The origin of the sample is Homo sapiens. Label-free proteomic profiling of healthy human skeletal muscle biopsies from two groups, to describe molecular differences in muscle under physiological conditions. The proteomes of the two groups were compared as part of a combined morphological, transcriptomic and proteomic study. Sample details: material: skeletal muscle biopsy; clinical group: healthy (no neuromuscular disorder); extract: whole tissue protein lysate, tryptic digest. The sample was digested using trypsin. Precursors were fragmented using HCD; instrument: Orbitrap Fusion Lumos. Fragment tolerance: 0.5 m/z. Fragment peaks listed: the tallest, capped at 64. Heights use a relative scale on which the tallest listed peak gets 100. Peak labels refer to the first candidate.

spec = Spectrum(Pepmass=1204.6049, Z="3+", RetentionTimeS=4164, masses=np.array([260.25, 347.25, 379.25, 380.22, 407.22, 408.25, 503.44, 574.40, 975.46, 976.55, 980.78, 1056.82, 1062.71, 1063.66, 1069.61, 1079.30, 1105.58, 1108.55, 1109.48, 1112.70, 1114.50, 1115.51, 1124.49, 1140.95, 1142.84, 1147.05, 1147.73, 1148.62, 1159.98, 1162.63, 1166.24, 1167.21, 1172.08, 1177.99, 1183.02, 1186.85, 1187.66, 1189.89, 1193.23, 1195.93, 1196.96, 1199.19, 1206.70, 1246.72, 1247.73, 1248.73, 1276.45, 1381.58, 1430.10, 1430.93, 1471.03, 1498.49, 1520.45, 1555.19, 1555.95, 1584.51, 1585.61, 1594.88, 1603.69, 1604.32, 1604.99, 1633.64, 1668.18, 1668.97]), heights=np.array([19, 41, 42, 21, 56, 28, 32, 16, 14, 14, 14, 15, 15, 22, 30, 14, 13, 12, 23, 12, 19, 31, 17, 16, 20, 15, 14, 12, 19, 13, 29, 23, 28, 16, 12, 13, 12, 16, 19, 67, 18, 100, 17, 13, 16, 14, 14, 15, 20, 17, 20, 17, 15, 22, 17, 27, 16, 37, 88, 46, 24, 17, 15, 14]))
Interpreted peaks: 260.25 y2 | 347.25 y3 | 379.25 a4 | 407.22 b4 | 503.44 y5 | 574.40 y6 | 975.46 y10 | 980.78 b28(3+) | 1062.71 y11 | 1069.61 y31(3+) or y21-H2O(2+) | 1183.02 b23(2+) | 1498.49 y29(2+) | 1555.19 b30(2+) or y30(2+) | 1603.69 y31(2+) | 1633.64 b32(2+)
Leading candidate: LGVHPLSCHGWVLGEHGDSSVPVWSGMNVAGVSLK
Reliability: 90%
Formula: C161H247N45O46S2 | Precursor mass error: +3.2 ppm | Matched intensity: 29% | Cleavages seen: 10 of 34 | Neutral mass: 3610.793 Da